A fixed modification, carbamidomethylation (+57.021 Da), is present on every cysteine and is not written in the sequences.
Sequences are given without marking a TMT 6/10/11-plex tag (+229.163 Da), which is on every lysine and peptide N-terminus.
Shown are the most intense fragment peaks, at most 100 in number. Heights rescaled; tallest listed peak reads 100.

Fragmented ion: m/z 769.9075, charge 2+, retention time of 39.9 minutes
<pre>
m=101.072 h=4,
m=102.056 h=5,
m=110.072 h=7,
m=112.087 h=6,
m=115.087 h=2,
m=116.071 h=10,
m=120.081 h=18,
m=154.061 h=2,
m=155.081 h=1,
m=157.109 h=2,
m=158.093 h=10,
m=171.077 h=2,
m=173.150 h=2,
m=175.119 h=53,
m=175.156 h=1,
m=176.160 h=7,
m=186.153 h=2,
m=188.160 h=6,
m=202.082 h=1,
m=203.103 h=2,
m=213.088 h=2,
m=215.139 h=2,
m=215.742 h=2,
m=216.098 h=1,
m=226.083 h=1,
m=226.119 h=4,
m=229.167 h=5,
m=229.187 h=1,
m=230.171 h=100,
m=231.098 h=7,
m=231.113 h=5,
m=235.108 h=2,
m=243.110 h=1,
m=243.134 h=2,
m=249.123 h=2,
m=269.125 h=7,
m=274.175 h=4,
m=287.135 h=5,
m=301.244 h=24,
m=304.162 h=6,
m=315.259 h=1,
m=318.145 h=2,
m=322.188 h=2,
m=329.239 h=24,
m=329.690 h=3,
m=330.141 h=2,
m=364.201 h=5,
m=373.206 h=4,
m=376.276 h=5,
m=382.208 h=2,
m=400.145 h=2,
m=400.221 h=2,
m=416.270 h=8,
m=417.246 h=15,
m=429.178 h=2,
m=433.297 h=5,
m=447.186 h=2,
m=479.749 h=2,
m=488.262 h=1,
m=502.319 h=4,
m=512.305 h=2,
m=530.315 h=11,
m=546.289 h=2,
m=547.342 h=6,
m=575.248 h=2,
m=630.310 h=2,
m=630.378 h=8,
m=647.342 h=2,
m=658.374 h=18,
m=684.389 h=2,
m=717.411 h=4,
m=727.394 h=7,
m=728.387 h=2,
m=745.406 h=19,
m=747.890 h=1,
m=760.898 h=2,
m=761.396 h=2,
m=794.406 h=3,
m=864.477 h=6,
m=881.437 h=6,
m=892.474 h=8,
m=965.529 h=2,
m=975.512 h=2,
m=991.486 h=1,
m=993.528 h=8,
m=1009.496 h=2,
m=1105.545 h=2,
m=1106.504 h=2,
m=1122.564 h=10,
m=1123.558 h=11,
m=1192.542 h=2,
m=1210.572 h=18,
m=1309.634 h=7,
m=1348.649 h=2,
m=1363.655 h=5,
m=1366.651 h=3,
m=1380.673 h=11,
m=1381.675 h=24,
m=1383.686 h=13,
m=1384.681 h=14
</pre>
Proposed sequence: VSNQSFTEIER
Probability: 0.99
Modified residues: only the fixed ones | Formula: C63[13C]4H108N17[15N]O23 | Monoisotopic mass: 1537.7939 Da | Mass error: +4.2 ppm | Bond coverage: 10 of 10 | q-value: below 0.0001 | From protein: ADP-ribosylation factor GTPase-activating protein 2 (Arfgap2, Q99K28) | Protein positions: 235-245 | Precursor neutral mass: 1537.800 Da
Fragment ions: 101.072 (Imm-Q); 102.056 (Imm-E); 112.087 (Imm-R-NH3); 120.081 (Imm-F); 157.109 (y1-H2O); 158.093 (y1-NH3); 175.119 (y1); 202.082 (int(SN)); 203.103 (int(TE-CO)); 213.088 (int(TE-H2O)); 215.139 (int(EI-CO)); 216.098 (int(QS)); 230.171 (cleaved tag); 231.098 (int(TE)); 231.113 (int(FT-H2O)); 235.108 (int(SF)); 243.110 (int(NQ)); 243.134 (int(EI)); 249.123 (int(FT)); 287.135 (y2-NH3); 301.244 (a1); 304.162 (y2); 329.239 (b1); 330.141 (int(SNQ)); 400.221 (y3-NH3); 416.270 (b2); 417.246 (y3); 502.319 (a3); 512.305 (b3-H2O); 530.315 (b3); 546.289 (y4); 630.310 (y5-NH3); 630.378 (a4); 647.342 (y5); 658.374 (b4); 717.411 (a5); 727.394 (b5-H2O); 745.406 (b5); 760.898 (precursor-H2O^2+); 761.396 (precursor-NH3^2+); 794.406 (y6); 864.477 (a6); 881.437 (y7); 892.474 (b6); 965.529 (a7); 975.512 (b7-H2O); 991.486 (y8-H2O); 993.528 (b7); 1009.496 (y8); 1105.545 (b8-NH3); 1106.504 (y9-NH3); 1122.564 (b8); 1123.558 (b8 iso1); 1210.572 (y10)

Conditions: The sample comes from Mus musculus. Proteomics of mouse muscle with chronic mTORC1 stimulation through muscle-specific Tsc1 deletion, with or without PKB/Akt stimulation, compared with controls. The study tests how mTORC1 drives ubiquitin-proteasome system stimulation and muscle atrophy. The sample: material: skeletal muscle. Enzyme used for proteolysis: trypsin. Instrument | Q Exactive HF.